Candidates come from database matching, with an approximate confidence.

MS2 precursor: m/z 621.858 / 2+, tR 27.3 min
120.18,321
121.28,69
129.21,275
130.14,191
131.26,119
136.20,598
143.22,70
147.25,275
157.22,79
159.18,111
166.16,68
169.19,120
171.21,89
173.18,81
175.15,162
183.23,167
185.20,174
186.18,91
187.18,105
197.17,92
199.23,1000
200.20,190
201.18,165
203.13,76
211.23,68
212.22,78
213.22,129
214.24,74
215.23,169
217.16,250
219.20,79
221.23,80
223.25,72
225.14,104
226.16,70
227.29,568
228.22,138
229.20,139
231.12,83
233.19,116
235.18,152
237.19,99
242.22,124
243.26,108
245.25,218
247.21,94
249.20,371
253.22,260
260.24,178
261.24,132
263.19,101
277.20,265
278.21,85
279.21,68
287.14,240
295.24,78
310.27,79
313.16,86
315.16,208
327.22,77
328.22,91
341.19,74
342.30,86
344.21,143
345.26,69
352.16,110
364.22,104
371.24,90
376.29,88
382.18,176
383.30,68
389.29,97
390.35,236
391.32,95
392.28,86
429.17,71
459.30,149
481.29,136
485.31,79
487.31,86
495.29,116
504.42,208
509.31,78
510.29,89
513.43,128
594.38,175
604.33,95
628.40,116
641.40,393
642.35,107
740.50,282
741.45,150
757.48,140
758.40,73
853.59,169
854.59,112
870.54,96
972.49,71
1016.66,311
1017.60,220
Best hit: IIYLVHDELK 99%
PTMs: none
Formula: C59H95N13O16
Bond coverage: 8 of 9
Protein match: Proteasome subunit alpha type (408986, A0A7M7R359)
Measured neutral mass: 1241.701 Da
Residues whose order the peaks leave open: none
Peak annotations: [(147.25, "y1"), (260.24, "y2"), (389.29, "y3"), (504.42, "y4"), (641.40, "y5"), (740.50, "y6"), (853.59, "y7"), (1016.66, "y8"), (227.29, "b2"), (390.35, "b3"), (129.21, "y1-H2O"), (487.31, "y4-NH3"), (485.31, "b4-H2O"), (199.23, "a2"), (136.20, "immonium Y"), (642.35, "y5 isotope"), (741.45, "y6 isotope"), (1017.60, "y8 isotope")]

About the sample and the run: The sample is from Apis mellifera. Experimental condition: material: hemocytes; extract: cell-surface tryptic shaving peptides. The digest was prepared with trypsin. Precursors were fragmented using HCD; instrument: Orbitrap Exploris 240. The fragment scans are low resolution (about ±0.5 m/z).